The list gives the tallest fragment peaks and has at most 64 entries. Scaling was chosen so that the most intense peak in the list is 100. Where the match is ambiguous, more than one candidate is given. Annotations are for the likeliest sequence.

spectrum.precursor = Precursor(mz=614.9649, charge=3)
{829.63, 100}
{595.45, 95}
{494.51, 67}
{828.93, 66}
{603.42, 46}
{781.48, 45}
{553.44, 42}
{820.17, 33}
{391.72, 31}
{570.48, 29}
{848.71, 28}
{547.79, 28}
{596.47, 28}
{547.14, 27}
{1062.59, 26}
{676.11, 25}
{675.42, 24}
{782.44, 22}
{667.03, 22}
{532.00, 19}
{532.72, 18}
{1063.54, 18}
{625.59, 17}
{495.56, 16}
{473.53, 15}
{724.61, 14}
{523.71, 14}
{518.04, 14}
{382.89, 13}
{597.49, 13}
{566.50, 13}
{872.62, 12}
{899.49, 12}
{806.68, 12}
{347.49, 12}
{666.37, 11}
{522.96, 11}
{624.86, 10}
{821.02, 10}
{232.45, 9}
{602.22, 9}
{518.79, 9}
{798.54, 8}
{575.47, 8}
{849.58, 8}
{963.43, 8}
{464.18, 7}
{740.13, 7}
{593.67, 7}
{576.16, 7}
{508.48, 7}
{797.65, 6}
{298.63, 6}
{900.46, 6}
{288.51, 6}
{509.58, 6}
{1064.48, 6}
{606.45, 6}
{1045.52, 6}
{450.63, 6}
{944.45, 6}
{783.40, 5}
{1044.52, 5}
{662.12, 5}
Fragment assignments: y2 232.45; y3 347.49; y4 494.51; y5 595.45; y6 781.48; y7 944.45; y8 1045.52; y8++ 523.71; y13++ 828.93; y14++ 872.62; b7 798.54; b8 899.49; b8++ 450.63; b9 1062.59; b9++ 532.00; b10++ 624.86; b11++ 675.42; b13++ 806.68; y13-H2O++ 820.17; b12-H2O++ 740.13; b13-H2O++ 797.65; y4 isotope 495.56; y5 isotope 596.47; y6 isotope 782.44; b8 isotope 900.46; b9 isotope 1063.54
Candidate: VSPLHTYTYWTFDGR [99%]
Formula: C87H119N21O24
Calculated mass: 1841.8737 Da
Matched intensity: 48%
Backbone bonds with an ion: 9 of 14
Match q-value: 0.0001
Organism: Chlamydomonas reinhardtii
Precursor neutral mass: 1841.873 Da

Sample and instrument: In terms of species, the sample is from Chlamydomonas reinhardtii. Sample details: run type: fraction series; material: whole cells; fraction: 50. The digest was prepared with trypsin. Fragmented by CID. Expect fragment mass errors of up to 0.5 m/z.